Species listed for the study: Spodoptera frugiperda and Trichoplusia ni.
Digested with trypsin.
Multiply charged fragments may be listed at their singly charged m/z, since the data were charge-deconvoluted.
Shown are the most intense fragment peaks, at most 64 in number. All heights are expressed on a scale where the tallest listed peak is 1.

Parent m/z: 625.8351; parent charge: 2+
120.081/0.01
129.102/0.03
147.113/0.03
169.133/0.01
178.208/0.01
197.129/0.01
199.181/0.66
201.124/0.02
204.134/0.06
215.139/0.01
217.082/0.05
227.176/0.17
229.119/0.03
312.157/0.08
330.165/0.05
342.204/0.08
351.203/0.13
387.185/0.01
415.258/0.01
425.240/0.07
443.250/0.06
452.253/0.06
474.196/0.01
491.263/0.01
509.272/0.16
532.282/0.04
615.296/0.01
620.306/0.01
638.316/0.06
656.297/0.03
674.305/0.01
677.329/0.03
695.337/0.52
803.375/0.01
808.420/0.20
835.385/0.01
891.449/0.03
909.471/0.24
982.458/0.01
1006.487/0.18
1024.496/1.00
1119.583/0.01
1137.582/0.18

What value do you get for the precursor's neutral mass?
Take the m/z, subtract 1.00728, multiply what remains by 2, and you get 1249.656 Da.

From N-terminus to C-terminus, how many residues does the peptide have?
Its length is 12 residues.

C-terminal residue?
Lysine, K.

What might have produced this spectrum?
#1 IIDTLGEGTFGK (99%)

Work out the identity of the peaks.
147.113 -> y1+ | 204.134 -> y2+ | 351.203 -> y3+ | 452.253 -> y4+ | 509.272 -> y5+ | 638.316 -> y6+ | 695.337 -> y7+ | 808.420 -> y8+ | 909.471 -> y9+ | 1024.496 -> y10+ | 1137.582 -> y11+ | 227.176 -> b2+ | 342.204 -> b3+ | 443.250 -> b4+ | 129.102 -> y1-H2O+ | 491.263 -> y5-H2O+ | 620.306 -> y6-H2O+ | 677.329 -> y7-H2O+ | 1006.487 -> y10-H2O+ | 425.240 -> b4-H2O+ | 199.181 -> a2+ | 415.258 -> a4+ | 197.129 -> TL-H2O internal | 201.124 -> ID-CO internal | 215.139 -> TL internal | 217.082 -> DT internal | 229.119 -> ID internal | 312.157 -> IDT-H2O internal | 330.165 -> IDT internal | 387.185 -> DTLG internal | 120.081 -> imm. F

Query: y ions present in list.
y1, y2, y3, y4, y5, y6, y7, y8, y9, y10 and y11.